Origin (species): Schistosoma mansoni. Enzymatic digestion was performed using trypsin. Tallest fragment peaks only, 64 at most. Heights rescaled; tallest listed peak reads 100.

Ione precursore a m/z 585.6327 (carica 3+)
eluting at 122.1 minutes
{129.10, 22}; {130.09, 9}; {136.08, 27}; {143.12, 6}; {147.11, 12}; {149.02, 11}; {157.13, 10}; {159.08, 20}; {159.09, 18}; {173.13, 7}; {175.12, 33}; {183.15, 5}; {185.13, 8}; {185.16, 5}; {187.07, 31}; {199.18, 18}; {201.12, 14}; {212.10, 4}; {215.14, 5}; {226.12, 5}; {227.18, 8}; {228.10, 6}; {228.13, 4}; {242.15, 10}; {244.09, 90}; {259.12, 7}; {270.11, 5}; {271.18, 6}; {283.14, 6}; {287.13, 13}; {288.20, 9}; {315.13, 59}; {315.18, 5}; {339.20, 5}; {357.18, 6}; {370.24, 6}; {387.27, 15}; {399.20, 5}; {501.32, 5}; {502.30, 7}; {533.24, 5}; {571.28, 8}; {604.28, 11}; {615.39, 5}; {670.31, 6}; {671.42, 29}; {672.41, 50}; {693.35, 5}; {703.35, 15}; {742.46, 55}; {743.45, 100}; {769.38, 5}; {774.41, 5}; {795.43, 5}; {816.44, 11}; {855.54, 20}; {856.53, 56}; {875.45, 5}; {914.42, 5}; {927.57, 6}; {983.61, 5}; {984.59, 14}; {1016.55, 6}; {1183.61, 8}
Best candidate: YPNAIIQWVQEEHK, 60% / something else, 40%
Peak assignments: 129.10 y1-H2O, 130.09 y1-NH3, 136.08 imm(Y), 147.11 y1, 159.09 imm(W), 670.31 y5, 769.38 y6